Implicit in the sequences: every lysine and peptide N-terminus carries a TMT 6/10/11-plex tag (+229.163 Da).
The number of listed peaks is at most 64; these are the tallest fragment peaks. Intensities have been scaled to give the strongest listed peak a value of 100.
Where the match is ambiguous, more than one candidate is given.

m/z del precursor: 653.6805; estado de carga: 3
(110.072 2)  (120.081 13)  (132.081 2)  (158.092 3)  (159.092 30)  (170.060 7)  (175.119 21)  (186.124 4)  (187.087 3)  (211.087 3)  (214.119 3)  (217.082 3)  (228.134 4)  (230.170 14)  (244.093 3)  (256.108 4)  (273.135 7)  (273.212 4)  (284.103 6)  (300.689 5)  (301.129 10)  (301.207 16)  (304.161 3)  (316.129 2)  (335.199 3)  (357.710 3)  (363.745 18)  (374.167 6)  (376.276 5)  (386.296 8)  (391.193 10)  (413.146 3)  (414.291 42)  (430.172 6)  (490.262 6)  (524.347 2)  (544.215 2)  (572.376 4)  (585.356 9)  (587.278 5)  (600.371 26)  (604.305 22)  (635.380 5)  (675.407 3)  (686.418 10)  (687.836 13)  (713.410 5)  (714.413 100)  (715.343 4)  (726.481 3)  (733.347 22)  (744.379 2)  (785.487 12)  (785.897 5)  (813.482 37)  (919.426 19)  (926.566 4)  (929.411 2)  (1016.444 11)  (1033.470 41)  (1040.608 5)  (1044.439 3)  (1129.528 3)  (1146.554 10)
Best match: AIWNVINWENVSER
Est. probability: 99%
Modifications: only the fixed ones
Chemical formula: C86[13C]4H136N23[15N]O25
Monoisotopic mass: 1958.0213 Da
Bond coverage: 13 of 13
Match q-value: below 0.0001
Measured neutral mass: 1958.020 Da
Peak assignments:
y1-NH3 158.092
Imm-W 159.092
y1 175.119
internal-NV-CO 186.124
internal-NV 214.119
internal-SE 217.082
internal-IN 228.134
intact tag 230.170
internal-EN 244.093
internal-WN-CO 273.135
a1 273.212
internal-WN 301.129
b1 301.207
y2 304.161
internal-WE 316.129
y3-NH3 374.167
a2 386.296
y3 391.193
b2 414.291
internal-NWE 430.172
y4 490.262
internal-NWEN 544.215
a3 572.376
y5-NH3 587.278
b3 600.371
y5 604.305
a4 686.418
b4 714.413
y6-H2O 715.343
y6 733.347
a5 785.487
b5 813.482
y7 919.426
b6 926.566
y8-NH3 1016.444
y8 1033.470
b7 1040.608
y9-NH3 1129.528
y9 1146.554

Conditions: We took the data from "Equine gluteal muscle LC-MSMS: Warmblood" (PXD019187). Sample from Equus caballus. The sample: strain: Warmblood; material: gluteus medius muscle; mixed groups: myofibrillar myopathy and control horses in one TMT10 set; extract: RIPA buffer protein extract, tryptic peptides. The proteins underwent trypsin digestion. The instrument was Q Exactive HF.